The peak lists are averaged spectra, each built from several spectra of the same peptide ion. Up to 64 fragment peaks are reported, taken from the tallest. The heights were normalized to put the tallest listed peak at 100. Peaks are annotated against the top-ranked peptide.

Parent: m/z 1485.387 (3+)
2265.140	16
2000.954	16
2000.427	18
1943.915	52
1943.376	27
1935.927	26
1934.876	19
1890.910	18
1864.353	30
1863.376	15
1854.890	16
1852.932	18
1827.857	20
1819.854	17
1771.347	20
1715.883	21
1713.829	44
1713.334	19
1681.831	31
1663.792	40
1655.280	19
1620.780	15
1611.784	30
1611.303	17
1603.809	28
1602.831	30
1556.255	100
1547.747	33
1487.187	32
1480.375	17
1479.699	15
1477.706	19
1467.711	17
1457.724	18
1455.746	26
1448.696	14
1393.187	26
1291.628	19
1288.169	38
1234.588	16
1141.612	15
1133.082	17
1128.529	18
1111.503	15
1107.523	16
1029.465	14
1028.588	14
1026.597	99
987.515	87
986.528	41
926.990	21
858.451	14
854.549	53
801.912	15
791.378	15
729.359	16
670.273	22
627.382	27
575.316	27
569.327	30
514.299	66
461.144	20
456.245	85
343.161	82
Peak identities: y4 at 514.299; y5 at 627.382; y7 at 854.549; y9 at 1026.597; y10 at 1141.612; y12 at 1455.746; y13 at 1602.831; y13^2 at 801.912; y14 at 1715.883; y14^2 at 858.451; y15 at 1852.932; y15^2 at 926.990; y19 at 2265.140; y19^2 at 1133.082; y24^2 at 1393.187; y27^2 at 1556.255; y29^2 at 1663.792; y30^2 at 1713.334; y32^2 at 1827.857; y33^2 at 1863.376; y34^2 at 1943.376; b3 at 343.161; b4 at 456.245; b5 at 569.327; b6 at 729.359; b9 at 1029.465; b10 at 1128.529; y25-NH3^2 at 1448.696; y27-NH3^2 at 1547.747; y28-H2O^2 at 1611.303; y28-NH3^2 at 1611.784; y29-NH3^2 at 1655.280; y33-NH3^2 at 1854.890; y34-NH3^2 at 1934.876; b10-NH3 at 1111.503; prec-NH3^3 at 1479.699; int C[Carbamidomethyl]AND at 461.144; y13 M+1 at 1603.809; y30^2 M+1 at 1713.829
Hits:
1) NLDLIC[Carbamidomethyl]ANDVSQPTQGFNSDNNALHLFWQDGDKVLPLER: 99%
Mods: carbamidomethylation on C6
Theoretical neutral mass: 4453.1397 Da
Bonds covered: 19 of 38
Organism: Escherichia coli

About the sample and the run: The sample is from Escherichia coli. The peptide ions were fragmented by HCD.